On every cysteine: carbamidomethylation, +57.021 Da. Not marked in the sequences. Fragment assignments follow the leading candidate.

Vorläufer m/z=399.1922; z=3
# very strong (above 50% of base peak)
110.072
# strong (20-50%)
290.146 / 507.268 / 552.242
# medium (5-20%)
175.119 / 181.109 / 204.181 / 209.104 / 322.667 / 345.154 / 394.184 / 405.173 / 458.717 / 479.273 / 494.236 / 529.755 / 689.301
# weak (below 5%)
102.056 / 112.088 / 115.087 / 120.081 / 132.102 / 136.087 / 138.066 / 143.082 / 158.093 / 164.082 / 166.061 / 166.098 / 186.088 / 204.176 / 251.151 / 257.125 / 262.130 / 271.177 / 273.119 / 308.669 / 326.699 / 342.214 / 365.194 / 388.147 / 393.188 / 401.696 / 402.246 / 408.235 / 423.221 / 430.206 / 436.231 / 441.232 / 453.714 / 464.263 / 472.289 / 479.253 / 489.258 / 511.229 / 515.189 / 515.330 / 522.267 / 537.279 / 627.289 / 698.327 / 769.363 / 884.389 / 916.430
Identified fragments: 175.119 [y1]; 290.146 [y2]; 405.173 [y3]; 552.242 [y4]; 689.301 [y5]; 345.154 [y5^2]; 401.696 [y6^2]; 430.206 [y7^2]; 916.430 [y8]; 458.717 [y8^2]; 494.236 [y9^2]; 529.755 [y10^2]; 209.104 [b2]; 394.184 [b5]; 507.268 [b6]; 322.667 [b7^2]; 453.714 [b9^2]; 511.229 [b10^2]; 158.093 [y1-17]; 273.119 [y2-17]; 388.147 [y3-17]; 262.130 [b3-18]; 489.258 [b6-18]; 181.109 [a2]; 479.273 [a6]; 393.188 [precursor-18^3]; 115.087 [internal-AA-28]; 143.082 [internal-AA]; 186.088 [internal-AGG]; 251.151 [internal-LH]; 257.125 [internal-AAGG]; 365.194 [internal-GGLH]; 515.189 [internal-HFDD]; 110.072 [immonium H]; 112.088 [immonium R-17]; 120.081 [immonium F]
Rank 1: HAAGGLHFDDR
Match confidence: 99%
Other candidates: none found
Modifications: none | Formula: C51H74N18O16 | Theoretical neutral mass: 1194.5530 Da | Measured neutral mass: 1194.555 Da

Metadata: The origin of the sample is Homo sapiens. The fragments were produced by HCD.